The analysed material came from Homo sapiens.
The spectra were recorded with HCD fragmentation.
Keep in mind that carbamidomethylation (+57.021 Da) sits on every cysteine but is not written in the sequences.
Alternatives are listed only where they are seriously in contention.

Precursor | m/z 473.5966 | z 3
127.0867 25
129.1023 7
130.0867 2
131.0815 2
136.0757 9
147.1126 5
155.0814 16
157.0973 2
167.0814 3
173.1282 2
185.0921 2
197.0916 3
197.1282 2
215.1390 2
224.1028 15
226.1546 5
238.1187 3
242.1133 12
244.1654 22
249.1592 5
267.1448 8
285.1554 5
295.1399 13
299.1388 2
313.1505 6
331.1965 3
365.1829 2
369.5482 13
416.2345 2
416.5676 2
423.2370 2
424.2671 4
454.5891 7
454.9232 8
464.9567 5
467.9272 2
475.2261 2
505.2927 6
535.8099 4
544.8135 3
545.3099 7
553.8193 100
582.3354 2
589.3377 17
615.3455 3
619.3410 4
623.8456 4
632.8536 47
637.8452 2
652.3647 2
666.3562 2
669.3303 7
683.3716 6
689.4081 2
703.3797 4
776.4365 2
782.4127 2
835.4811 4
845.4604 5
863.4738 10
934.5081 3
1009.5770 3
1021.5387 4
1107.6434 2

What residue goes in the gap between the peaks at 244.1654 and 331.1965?
For a gap of 87.0311, the match is serine (S), with residue mass 87.0320.

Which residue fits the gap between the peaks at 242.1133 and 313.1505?
The match is alanine (A): gap 71.0372, residue mass 71.0371.

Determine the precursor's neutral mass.
Using (m/z − 1.00728) × 3, the mass is 1417.768 Da.

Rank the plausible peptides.
1. GPSAPGLRPPASSPK (near certain)

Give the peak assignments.
y1+ at 147.1126; y2+ at 244.1654; y3+ at 331.1965; y7+ at 683.3716; y10+ at 1009.5770; y10++ at 505.2927; y11++ at 553.8193; y12++ at 589.3377; y13++ at 632.8536; y14+++ at 454.5891; b2+ at 155.0814; b3+ at 242.1133; b4+ at 313.1505; y1-H2O+ at 129.1023; y1-NH3+ at 130.0867; y2-H2O+ at 226.1546; y3-H2O++ at 157.0973; y11-H2O++ at 544.8135; y11-NH3++ at 545.3099; y13-H2O++ at 623.8456; b3-H2O+ at 224.1028; b4-H2O+ at 295.1399; a2+ at 127.0867; a4+ at 285.1554; internal PS-H2O at 167.0814; internal PS at 185.0921; internal PGLR at 424.2671; y14+++ isotope at 454.9232